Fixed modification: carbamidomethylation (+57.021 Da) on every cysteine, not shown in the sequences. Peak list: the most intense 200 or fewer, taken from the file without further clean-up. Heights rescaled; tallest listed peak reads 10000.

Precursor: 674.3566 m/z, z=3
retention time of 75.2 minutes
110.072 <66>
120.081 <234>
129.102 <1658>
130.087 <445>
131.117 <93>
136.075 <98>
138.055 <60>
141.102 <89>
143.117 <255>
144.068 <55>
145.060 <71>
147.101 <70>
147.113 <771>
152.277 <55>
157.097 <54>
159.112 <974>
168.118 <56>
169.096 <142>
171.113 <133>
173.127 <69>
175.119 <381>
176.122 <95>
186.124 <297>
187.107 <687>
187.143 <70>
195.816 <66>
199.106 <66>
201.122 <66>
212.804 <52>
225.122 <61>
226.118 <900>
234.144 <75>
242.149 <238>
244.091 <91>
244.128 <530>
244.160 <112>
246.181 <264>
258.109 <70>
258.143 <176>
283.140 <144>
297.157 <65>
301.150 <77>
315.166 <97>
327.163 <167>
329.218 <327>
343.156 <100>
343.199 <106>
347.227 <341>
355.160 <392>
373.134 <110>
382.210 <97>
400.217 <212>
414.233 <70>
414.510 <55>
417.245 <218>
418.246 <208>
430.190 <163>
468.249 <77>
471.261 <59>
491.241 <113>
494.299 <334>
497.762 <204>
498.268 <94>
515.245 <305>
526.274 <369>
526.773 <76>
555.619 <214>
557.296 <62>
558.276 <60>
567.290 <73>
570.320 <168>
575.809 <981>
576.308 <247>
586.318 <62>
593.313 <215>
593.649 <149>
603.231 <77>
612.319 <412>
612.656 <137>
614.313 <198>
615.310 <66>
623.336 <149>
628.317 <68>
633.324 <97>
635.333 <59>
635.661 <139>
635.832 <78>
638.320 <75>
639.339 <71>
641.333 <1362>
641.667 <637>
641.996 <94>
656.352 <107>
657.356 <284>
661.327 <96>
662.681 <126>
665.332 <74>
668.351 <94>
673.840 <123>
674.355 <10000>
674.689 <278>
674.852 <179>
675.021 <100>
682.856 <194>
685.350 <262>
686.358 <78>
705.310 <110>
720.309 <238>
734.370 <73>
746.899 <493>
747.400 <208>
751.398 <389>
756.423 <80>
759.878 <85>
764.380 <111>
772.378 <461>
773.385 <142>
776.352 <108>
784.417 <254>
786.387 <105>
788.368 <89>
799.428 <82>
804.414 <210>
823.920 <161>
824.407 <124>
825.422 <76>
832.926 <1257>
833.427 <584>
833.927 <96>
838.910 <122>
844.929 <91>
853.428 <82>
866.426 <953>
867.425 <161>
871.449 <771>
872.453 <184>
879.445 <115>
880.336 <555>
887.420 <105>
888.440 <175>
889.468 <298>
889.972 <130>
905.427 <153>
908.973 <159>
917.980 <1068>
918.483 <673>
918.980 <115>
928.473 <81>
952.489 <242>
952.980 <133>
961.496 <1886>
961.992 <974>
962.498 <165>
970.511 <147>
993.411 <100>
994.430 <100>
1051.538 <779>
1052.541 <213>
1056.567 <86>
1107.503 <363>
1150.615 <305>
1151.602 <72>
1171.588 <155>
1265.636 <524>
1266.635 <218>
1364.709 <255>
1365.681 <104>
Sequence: VSGLGDKVDVGKDQEFTVK, very high, 99%
Modifications: none | Elemental formula: C88H145N23O31 | Calculated monoisotopic mass: 2020.0477 Da | Precursor error: +0.1 ppm | Intensity explained: 80% | Bonds covered: 18 of 18 | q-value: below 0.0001 | Organism: Mus musculus | Precursor neutral mass: 2020.048 Da | Order not shown by the fragments: none
Ions assigned:
y1 147.113
y2 246.181
y3 347.227
y4 494.299
y5 623.336
y6 751.398
y7 866.426
y8 2+ 497.762
y9 1051.538
y9 2+ 526.274
y10 1150.615
y10 2+ 575.809
y11 1265.636
y11 2+ 633.324
y12 1364.709
y12 2+ 682.856
y13 2+ 746.899
y14 2+ 804.414
y15 2+ 832.926
y16 2+ 889.468
y16 3+ 593.313
y17 2+ 917.980
y17 3+ 612.319
y18 2+ 961.496
y18 3+ 641.333
b2 187.107
b3 244.128
b5 414.233
b7 657.356
b8 756.423
b9 871.449
b10 970.511
b13 2+ 635.832
b15 2+ 764.380
b17 2+ 888.440
y1-H2O 129.102
y1-NH3 130.087
y3-H2O 329.218
y6-NH3 734.370
y10-NH3 2+ 567.290
y15-H2O 2+ 823.920
y15-NH3 2+ 824.407
y17-H2O 2+ 908.973
y18-H2O 2+ 952.489
b2-H2O 169.096
b3-H2O 226.118
b7-H2O 639.339
b17-H2O 2+ 879.445
a2 159.112
p-H2O 3+ 668.351
p 3+ 674.355
GL-CO internal 143.117
SG internal 145.060
VG internal 157.097
GL internal 171.113
TV-CO internal 173.127
GK internal 186.124
TV internal 201.122
DQ internal 244.091
QE internal 258.109
SGL internal 258.143
GDK internal 301.150
SGLG internal 315.166
DKV internal 343.199
DQE internal 373.134
GDKV internal 400.217
imm(F) 120.081
y8 2+ 13C 498.268
y9 2+ 13C 526.773
y10 2+ 13C 576.308
y16 3+ 13C 593.649
y17 3+ 13C 612.656
y18 3+ 13C 641.667
y18 3+ 13C2 641.996
p 3+ 13C 674.689
p 3+ 13C2 675.021
y13 2+ 13C 747.400
y15 2+ 13C 833.427
y15 2+ 13C2 833.927
y7 13C 867.425
b9 13C 872.453
y16 2+ 13C 889.972
y17 2+ 13C 918.483
y17 2+ 13C2 918.980
y18 2+ 13C 961.992
y18 2+ 13C2 962.498
y9 13C 1052.541
y11 13C 1266.635

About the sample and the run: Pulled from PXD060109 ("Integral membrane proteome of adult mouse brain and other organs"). Biological source: Mus musculus. Conditions of this sample: genotype: wild type; material: spleen; extract: integral membrane fraction (carbonate-extracted); time: adult. Digested with trypsin.